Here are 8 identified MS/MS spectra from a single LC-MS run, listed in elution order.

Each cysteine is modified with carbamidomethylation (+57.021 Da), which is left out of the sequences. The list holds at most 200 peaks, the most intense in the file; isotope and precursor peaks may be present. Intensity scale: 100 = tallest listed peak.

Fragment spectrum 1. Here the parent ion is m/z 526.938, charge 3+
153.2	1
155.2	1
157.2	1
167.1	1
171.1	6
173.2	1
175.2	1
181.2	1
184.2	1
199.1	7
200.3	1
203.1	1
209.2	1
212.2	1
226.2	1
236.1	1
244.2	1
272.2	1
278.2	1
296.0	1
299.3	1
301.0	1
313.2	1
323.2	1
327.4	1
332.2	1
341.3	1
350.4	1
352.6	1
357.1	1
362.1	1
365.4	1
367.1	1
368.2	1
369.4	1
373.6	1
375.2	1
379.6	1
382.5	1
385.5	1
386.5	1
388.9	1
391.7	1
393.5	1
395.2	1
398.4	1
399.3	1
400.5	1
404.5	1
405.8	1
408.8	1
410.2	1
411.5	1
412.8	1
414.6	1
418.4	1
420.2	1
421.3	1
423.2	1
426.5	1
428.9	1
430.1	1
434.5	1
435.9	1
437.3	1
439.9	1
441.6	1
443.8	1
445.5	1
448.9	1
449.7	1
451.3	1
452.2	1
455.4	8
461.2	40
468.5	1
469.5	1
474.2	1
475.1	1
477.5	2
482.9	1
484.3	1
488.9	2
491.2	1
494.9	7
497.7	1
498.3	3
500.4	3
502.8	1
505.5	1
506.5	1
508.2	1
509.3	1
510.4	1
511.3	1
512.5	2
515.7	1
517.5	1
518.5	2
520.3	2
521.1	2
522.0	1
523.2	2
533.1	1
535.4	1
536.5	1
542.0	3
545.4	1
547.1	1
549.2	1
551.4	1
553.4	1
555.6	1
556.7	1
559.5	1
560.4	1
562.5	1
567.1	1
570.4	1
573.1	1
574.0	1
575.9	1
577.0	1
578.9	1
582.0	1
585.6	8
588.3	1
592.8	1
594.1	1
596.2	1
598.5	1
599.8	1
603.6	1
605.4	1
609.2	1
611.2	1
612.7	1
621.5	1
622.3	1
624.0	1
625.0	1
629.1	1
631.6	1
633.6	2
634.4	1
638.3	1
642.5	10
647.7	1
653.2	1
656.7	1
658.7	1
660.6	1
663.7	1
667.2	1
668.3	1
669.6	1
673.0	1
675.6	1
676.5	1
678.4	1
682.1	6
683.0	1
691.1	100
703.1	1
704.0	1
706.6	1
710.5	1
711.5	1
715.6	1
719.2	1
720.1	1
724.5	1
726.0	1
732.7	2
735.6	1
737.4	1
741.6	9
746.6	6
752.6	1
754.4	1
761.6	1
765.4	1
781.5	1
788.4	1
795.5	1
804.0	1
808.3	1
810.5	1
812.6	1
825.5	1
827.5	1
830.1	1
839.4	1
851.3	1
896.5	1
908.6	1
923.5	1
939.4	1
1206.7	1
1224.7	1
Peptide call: PTPNSSSSSAKGFRR
Posterior probability: 99%
Annotated peaks: a2 171.1 | b2 199.1 | y13(3+) 461.2 | y14(3+) 494.9 | y9(2+) 498.3 | parent-H2O(3+) 521.1 | y10(2+) 542.0 | y11(2+) 585.6 | y12(2+) 642.5 | y13-H2O(2+) 682.1 | y13(2+) 691.1 | y14(2+) 741.6

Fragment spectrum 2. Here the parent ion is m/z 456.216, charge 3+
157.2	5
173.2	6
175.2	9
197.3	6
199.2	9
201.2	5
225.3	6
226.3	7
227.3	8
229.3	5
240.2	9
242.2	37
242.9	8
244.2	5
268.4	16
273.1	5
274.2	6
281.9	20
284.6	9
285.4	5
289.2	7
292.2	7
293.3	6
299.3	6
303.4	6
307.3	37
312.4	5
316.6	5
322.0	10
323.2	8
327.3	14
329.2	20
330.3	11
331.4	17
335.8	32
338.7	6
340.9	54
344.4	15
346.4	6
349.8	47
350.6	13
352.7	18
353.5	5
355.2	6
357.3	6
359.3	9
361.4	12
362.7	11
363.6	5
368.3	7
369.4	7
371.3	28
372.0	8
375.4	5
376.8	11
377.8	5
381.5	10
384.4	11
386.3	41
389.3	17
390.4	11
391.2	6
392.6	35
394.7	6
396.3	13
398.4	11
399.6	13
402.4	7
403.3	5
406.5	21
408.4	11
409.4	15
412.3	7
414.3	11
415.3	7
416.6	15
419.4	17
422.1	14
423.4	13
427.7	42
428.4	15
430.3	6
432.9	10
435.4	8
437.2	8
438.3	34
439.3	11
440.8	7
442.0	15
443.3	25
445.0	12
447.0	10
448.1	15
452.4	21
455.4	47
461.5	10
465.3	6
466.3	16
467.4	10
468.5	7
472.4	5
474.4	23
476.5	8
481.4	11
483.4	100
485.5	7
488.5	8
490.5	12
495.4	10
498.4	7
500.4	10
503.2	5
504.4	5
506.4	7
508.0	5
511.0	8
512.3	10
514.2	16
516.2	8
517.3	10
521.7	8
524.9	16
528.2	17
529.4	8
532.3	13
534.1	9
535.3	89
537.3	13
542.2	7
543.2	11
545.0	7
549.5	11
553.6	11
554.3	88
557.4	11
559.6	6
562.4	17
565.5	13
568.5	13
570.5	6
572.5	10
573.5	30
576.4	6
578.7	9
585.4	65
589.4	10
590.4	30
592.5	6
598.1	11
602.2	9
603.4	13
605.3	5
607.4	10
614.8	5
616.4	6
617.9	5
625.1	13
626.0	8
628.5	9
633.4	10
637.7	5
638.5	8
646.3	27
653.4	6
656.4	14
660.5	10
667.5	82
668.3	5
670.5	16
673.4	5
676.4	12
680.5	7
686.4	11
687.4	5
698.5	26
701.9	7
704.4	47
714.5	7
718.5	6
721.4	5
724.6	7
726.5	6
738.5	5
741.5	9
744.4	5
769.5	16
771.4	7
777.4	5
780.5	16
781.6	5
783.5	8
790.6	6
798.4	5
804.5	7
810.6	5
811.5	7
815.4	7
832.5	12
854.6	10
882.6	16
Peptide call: TARNFNQPMCK
Posterior probability: 99%
Annotated peaks: b2 173.2 | y2 307.3 | b3 329.2 | b6(2+) 352.7 | y6(2+) 389.3 | y3 438.3 | y3 isotope 439.3 | b4 443.3 | y4 535.3 | b5 590.4 | y10(2+) 633.4 | b6 704.4 | y6 777.4 | b7 832.5

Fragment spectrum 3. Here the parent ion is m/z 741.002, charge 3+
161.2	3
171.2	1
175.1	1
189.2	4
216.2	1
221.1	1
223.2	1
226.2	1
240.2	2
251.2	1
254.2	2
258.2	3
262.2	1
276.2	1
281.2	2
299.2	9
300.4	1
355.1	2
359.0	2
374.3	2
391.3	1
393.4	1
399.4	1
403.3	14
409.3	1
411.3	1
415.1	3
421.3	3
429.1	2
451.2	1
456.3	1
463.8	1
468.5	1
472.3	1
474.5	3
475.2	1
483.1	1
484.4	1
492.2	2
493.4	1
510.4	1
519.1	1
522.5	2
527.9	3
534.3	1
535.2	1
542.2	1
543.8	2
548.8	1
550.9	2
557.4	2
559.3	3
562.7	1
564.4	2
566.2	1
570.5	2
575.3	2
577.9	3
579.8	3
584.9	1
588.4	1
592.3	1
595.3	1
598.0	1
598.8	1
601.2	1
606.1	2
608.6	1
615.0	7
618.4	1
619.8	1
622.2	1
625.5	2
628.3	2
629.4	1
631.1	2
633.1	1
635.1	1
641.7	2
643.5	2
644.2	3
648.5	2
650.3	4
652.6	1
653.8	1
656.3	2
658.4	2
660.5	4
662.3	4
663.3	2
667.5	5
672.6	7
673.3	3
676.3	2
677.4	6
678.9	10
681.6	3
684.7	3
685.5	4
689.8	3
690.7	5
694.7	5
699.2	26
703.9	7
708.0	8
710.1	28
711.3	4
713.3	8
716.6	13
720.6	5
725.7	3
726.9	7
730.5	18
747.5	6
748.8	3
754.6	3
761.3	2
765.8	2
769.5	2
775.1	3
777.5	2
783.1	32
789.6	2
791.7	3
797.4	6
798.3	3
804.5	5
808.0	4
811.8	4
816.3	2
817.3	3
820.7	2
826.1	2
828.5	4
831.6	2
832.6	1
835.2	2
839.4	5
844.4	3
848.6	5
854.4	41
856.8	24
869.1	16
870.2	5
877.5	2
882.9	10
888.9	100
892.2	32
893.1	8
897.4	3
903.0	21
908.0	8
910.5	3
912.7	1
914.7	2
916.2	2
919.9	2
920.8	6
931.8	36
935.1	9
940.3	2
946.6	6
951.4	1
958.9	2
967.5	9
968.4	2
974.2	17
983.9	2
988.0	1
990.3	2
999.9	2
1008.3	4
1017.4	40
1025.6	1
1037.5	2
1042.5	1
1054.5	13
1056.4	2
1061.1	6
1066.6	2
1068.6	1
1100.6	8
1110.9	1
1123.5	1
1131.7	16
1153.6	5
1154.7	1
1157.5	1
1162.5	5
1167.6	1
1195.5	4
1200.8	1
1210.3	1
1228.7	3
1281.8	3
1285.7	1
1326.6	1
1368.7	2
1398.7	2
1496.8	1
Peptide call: TSSYASQQSKVSGYSTCHSR
Posterior probability: 99%
Annotated peaks: a2 161.2 | b2 189.2 | b6(2+) 299.2 | b5-H2O 492.2 | b5-H2O isotope 493.4 | y4 559.3 | y15(2+) 856.8 | y16-H2O(2+) 882.9 | y16(2+) 892.2 | b17-H2O(2+) 903.0 | y7 910.5 | b9 940.3 | y8 967.5 | y8 isotope 968.4 | y18(2+) 1017.4 | y9 1054.5 | y10 1153.6 | y10 isotope 1154.7

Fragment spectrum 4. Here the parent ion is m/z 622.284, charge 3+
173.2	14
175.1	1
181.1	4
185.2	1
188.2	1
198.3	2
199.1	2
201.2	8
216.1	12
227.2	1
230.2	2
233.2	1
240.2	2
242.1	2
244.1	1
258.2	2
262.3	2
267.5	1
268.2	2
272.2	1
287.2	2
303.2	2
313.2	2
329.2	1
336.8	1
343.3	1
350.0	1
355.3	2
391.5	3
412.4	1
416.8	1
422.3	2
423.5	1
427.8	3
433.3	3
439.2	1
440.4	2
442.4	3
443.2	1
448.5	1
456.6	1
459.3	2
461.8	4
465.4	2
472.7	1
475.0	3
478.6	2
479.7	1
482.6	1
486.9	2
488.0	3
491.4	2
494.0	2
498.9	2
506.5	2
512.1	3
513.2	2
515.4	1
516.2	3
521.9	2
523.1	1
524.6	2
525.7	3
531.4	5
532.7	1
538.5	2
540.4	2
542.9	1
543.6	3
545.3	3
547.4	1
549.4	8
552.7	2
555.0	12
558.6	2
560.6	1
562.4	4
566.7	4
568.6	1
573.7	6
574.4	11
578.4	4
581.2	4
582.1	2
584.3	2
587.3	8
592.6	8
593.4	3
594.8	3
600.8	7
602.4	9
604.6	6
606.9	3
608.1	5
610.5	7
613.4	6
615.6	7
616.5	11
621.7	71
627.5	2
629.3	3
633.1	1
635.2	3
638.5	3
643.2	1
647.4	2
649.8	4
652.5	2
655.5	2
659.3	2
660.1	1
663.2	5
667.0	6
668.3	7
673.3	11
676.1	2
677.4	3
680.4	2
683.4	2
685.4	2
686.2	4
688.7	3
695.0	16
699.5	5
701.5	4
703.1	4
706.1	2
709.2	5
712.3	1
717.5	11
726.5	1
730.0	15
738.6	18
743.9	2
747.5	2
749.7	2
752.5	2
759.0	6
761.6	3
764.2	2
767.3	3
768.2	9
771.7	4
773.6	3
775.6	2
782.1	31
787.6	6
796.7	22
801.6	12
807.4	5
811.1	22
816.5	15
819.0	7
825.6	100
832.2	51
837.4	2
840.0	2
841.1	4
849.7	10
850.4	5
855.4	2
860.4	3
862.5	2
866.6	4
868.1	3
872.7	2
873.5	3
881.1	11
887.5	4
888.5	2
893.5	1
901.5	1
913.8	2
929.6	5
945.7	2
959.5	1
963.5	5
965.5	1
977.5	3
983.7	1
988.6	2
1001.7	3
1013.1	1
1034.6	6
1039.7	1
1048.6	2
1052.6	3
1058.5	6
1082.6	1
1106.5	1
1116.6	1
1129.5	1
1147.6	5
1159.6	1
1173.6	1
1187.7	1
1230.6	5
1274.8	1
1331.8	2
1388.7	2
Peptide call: SQSSSGTGDEKQAGPWSR
Posterior probability: 99%
Annotated peaks: b2 216.1 | y4 545.3 | y5 602.4 | b7 635.2 | y6 673.3 | y13(2+) 695.0 | y14(2+) 738.6 | y15(2+) 782.1 | y7 801.6 | b9 807.4 | y16-H2O(2+) 816.5 | y16(2+) 825.6 | y8 929.6 | y9 1058.5 | y11 1230.6 | y13 1388.7

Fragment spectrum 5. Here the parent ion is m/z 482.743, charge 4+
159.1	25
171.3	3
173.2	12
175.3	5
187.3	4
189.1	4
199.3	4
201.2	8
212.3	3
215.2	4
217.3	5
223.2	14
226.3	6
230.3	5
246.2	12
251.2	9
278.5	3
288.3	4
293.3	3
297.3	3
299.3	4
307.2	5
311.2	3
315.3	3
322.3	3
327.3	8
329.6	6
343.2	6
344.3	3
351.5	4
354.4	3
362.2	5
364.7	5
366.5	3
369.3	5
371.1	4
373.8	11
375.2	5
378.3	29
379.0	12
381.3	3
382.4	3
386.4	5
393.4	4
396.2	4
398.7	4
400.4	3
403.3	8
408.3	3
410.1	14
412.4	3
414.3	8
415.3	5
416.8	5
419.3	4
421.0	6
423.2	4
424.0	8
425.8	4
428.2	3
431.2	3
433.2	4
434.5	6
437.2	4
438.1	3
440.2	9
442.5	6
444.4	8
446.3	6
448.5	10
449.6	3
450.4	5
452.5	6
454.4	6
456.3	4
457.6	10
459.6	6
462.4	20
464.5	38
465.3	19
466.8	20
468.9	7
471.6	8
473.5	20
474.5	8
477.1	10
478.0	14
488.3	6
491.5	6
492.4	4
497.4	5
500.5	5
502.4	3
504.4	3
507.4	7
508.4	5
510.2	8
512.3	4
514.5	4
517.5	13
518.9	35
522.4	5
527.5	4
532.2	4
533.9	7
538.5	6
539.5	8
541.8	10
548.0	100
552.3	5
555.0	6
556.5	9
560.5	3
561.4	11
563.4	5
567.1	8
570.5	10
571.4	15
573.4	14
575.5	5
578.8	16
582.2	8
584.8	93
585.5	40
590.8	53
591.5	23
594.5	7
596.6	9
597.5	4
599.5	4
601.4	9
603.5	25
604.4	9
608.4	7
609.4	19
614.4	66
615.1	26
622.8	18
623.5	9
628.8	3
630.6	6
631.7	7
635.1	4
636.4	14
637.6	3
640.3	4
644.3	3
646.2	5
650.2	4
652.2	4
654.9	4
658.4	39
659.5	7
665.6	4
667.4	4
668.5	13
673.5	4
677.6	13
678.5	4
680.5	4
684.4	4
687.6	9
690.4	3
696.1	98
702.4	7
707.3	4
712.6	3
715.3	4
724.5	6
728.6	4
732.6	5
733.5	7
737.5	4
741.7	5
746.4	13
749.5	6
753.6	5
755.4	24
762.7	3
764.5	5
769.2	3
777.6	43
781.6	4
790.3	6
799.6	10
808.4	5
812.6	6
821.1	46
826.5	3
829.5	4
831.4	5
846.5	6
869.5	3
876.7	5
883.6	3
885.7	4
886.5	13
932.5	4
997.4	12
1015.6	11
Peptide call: SAESYYSTRKPPVSEAR
Posterior probability: 99%
Annotated peaks: b2 159.1 | y1 175.3 | y2 246.2 | y7(2+) 378.3 | y4-H2O 444.4 | y4 462.4 | y12(3+) 464.5 | y13(3+) or b14(3+) 518.9 | y14(3+) 548.0 | y5 561.4 | b16(3+) 585.5 | y15(3+) 590.8 | y11(2+) 614.4 | y6 658.4 | y6 isotope 659.5 | y12(2+) 696.1 | y7 755.4 | y13(2+) or b14(2+) 777.6 | y14(2+) 821.1 | y8 883.6

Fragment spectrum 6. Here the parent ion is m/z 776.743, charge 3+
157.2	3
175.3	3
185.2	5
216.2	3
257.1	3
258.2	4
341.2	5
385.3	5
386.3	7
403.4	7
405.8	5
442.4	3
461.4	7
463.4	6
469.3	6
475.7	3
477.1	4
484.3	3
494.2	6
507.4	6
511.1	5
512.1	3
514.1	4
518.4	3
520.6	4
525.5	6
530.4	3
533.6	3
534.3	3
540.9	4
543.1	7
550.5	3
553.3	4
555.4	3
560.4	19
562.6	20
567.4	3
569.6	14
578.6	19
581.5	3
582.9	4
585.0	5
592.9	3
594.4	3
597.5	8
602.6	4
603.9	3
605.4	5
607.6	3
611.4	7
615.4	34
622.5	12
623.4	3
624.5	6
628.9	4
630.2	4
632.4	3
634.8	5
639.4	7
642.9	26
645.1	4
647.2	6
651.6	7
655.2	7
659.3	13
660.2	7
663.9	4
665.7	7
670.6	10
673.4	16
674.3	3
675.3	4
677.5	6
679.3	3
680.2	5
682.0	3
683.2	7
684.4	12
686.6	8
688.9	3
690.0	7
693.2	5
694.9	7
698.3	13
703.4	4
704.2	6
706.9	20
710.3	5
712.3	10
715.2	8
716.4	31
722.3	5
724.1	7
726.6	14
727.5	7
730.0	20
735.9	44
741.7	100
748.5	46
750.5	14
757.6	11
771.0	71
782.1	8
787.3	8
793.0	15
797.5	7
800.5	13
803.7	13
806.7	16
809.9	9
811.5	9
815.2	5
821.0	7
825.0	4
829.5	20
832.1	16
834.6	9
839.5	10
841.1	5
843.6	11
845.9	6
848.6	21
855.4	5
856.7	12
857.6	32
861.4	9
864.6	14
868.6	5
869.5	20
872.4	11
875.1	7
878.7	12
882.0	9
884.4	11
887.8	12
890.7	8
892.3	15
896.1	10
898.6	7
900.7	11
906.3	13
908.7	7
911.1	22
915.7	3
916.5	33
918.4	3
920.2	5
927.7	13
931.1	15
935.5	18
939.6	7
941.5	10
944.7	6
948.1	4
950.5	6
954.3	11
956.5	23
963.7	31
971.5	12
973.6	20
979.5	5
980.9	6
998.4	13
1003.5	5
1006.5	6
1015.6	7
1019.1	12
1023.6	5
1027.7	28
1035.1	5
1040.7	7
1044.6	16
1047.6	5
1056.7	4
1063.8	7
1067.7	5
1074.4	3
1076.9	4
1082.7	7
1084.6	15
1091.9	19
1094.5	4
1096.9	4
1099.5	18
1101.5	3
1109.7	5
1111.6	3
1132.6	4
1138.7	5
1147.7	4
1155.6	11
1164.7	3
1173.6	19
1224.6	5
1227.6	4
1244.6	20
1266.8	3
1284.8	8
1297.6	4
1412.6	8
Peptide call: LALTREANSKAEQSITPDQQK
Posterior probability: 99%
Annotated peaks: a2 157.2 | b2 185.2 | b5 555.4 | b11(2+) or y10-H2O(2+) 578.6 | y5 615.4 | b12(2+) or b18(3+) 642.9 | b6 684.4 | b13(2+) 706.9 | y6 716.4 | b14-H2O(2+) 741.7 | b14(2+) 750.5 | parent-H2O(3+) 771.0 | y14(2+) 787.3 | y7 829.5 | b16-H2O(2+) 848.6 | b16(2+) 857.6 | b8 869.5 | y16(2+) 887.8 | b17(2+) 906.3 | y8 916.5 | b9 956.5 | b18(2+) 963.7 | b19(2+) 1027.7 | y9 1044.6 | b10 1084.6 | b20(2+) 1091.9 | b11 or y10-H2O 1155.6 | y10 1173.6 | y11 1244.6 | b12 1284.8

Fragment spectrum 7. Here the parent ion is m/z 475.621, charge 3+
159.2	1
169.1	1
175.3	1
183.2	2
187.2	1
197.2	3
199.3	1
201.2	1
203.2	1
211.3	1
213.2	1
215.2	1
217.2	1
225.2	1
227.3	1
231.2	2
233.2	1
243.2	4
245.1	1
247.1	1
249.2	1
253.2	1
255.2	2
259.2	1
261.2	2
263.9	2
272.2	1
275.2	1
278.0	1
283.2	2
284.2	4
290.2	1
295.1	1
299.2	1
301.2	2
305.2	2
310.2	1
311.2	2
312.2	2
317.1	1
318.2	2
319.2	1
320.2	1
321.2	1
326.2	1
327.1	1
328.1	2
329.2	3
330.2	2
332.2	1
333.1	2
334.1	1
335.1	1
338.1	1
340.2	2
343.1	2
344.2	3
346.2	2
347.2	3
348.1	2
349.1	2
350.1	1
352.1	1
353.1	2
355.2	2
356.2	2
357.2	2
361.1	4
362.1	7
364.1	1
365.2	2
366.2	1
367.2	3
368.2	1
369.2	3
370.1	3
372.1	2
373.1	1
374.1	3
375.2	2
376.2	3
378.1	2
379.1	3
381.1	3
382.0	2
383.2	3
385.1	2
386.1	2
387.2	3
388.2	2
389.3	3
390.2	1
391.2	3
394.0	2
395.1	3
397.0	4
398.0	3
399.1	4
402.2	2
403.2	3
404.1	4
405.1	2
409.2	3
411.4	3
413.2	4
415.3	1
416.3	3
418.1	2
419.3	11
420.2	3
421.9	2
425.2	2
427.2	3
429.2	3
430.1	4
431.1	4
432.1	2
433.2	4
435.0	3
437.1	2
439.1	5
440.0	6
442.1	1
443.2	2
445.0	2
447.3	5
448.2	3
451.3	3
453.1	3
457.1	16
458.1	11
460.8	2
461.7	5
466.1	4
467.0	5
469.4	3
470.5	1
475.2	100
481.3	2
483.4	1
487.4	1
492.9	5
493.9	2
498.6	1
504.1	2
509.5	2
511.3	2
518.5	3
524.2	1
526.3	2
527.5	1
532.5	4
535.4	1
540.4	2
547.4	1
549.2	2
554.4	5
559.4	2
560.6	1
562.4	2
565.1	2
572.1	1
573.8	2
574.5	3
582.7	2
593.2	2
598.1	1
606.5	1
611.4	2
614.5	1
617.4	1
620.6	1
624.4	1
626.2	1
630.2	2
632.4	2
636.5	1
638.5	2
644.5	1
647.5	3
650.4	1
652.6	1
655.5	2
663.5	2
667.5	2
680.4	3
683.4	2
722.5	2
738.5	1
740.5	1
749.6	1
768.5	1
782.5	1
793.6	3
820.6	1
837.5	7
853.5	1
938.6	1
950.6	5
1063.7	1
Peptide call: KRGLVPADILTEI
Posterior probability: 99%
Annotated peaks: y2 261.2 | y3 362.1 | b8(2+) 419.3 | b9-H2O(2+) 467.0 | b10(2+) 532.5 | b5 554.4 | b7 722.5 | b8 837.5 | b9 950.6 | b10 1063.7

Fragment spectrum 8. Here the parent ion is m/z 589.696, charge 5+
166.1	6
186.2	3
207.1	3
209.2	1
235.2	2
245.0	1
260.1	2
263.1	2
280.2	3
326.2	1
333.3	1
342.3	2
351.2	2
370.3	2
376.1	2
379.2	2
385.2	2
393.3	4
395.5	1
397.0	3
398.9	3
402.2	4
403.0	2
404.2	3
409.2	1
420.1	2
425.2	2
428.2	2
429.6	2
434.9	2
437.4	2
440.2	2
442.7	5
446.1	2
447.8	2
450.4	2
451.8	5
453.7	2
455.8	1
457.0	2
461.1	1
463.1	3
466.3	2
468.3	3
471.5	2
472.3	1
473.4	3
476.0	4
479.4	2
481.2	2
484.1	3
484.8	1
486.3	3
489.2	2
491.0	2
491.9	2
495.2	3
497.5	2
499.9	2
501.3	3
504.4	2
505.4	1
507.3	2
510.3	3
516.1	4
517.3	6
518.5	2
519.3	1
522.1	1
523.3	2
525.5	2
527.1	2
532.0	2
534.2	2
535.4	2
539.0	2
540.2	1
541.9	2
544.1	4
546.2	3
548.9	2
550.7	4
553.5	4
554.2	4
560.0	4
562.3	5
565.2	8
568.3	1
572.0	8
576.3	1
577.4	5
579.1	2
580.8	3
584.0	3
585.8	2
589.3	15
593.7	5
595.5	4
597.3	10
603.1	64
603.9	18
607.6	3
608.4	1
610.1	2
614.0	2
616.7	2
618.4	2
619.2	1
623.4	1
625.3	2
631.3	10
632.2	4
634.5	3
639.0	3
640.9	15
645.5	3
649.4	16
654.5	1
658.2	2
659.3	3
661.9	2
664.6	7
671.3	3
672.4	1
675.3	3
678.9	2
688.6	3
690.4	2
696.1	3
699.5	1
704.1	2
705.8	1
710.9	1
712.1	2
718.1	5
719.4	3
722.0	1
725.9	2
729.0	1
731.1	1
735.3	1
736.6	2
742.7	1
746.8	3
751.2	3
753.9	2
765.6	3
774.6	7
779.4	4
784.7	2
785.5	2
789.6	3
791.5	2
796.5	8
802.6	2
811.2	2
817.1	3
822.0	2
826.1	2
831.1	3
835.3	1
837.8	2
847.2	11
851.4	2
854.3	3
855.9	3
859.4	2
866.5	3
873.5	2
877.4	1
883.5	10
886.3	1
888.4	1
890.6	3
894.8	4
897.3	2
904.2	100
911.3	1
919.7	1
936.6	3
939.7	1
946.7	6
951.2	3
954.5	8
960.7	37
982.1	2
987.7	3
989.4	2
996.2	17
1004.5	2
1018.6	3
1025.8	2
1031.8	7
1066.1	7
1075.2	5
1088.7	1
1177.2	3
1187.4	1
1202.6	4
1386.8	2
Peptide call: VCHAHPTVSEAFREANLAASFGKAINF
Posterior probability: 99%
Annotated peaks: y1 166.1 | b2 260.1 | y2 280.2 | y3 393.3 | b4 468.3 | b15(3+) 565.2 | b16-H2O(3+) or b16-NH3(3+) 597.3 | b16(3+) 603.1 | y6-H2O 631.3 | y6-H2O isotope 632.2 | b17(3+) 640.9 | y6 649.4 | y7 796.5 | b15(2+) 847.2 | y8-NH3 866.5 | y8 883.5 | b16(2+) 904.2 | y9-H2O 936.6 | y9 954.5 | b17(2+) 960.7 | b18(2+) 996.2

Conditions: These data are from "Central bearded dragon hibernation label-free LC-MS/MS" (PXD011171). Sample organism: Pogona vitticeps. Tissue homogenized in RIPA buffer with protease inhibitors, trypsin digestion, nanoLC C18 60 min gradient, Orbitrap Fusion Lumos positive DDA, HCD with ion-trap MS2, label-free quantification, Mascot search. Peptides were generated by digestion with trypsin. Spectra from Orbitrap Fusion Lumos. Fragment m/z values are accurate only to about 0.5.